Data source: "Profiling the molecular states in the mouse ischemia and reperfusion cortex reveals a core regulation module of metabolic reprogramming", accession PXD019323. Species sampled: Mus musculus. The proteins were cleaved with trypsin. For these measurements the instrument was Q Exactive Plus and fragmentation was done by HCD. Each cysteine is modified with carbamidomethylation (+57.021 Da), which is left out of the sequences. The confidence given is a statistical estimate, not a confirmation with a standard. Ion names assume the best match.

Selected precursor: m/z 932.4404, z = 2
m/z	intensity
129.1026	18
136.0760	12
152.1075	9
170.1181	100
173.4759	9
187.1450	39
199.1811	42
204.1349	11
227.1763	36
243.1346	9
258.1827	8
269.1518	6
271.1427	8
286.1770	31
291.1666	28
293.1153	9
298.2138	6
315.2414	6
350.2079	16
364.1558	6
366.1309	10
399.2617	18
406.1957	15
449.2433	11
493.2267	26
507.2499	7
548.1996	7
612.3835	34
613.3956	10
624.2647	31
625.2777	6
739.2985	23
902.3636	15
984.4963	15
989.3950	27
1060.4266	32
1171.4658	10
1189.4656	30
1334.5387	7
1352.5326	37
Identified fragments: [(204.1349, "y2 +GK"), (291.1666, "y3 +S"), (406.1957, "y4 +D"), (493.2267, "y5 +S"), (624.2647, "y6 +M"), (739.2985, "y7 +D"), (902.3636, "y8 +Y"), (989.3950, "y9 +S"), (1060.4266, "y10 +A"), (1189.4656, "y11 +E"), (1352.5326, "y12 +Y"), (227.1763, "b2 +IL"), (298.2138, "b3 +A"), (129.1026, "y1-H2O"), (1171.4658, "y11-H2O"), (1334.5387, "y12-H2O"), (199.1811, "a2"), (258.1827, "internal AK[hydroxyisobutyryl]-CO"), (286.1770, "internal AK[hydroxyisobutyryl]"), (293.1153, "internal YE"), (366.1309, "internal SYD"), (399.2617, "internal LAK[hydroxyisobutyryl]"), (449.2433, "internal AK[hydroxyisobutyryl]Y"), (507.2499, "internal K[hydroxyisobutyryl]YE"), (136.0760, "imm Y")]
Rank 1: ILAK[hydroxyisobutyryl]YEASYDMSDSGK (90%)
Calculated mass: 1862.8608 Da | Mass error: +2.9 ppm | Intensity explained: 64% | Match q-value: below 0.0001 | Source protein: ATP-dependent 6-phosphofructokinase, platelet type (Pfkp, Q9WUA3) | Position in protein: 759-774